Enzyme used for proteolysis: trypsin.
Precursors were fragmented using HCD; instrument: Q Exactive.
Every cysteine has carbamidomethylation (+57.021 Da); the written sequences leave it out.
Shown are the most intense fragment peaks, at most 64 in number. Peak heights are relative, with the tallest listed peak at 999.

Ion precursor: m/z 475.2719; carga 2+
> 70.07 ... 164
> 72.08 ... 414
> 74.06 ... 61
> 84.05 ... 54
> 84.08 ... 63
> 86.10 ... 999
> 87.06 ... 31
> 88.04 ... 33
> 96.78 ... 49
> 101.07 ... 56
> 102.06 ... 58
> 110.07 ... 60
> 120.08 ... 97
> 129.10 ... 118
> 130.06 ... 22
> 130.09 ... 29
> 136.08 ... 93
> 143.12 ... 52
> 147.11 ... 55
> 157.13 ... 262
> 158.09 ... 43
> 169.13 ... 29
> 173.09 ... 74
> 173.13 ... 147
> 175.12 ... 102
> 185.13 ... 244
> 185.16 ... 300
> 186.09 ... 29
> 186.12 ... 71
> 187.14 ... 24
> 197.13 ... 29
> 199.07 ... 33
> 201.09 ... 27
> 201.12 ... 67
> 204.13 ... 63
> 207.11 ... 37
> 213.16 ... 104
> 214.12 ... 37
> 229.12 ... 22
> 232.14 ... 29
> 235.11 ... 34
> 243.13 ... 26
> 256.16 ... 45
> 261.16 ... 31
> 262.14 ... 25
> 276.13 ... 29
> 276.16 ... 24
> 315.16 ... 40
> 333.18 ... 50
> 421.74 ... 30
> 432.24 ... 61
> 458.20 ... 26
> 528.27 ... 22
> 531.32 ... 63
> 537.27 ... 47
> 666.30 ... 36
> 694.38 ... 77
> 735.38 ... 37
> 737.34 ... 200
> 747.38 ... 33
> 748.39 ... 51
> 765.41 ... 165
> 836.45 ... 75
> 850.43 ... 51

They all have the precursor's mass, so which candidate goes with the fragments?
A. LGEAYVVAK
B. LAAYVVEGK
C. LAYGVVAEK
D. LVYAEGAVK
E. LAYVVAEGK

LAAYVVEGK, candidate B.

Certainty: confident
Labelled peaks: 72.08 [immonium V] | 84.05 [immonium E-H2O] | 84.08 [immonium K-NH3] | 86.10 [immonium L/I] | 102.06 [immonium E] | 129.10 [y1-H2O] | 130.09 [y1-NH3] | 136.08 [immonium Y] | 147.11 [y1] | 157.13 [a2] | 185.13 [b2] | 186.12 [y2-H2O] | 201.12 [int VE-CO] | 204.13 [y2] | 207.11 [int AY-CO] | 229.12 [int VE] | 235.11 [int AY] | 256.16 [b3] | 315.16 [y3-H2O] | 333.18 [y3] | 432.24 [y4] | 531.32 [y5] | 694.38 [y6] | 748.39 [y7-NH3] | 765.41 [y7] | 836.45 [y8]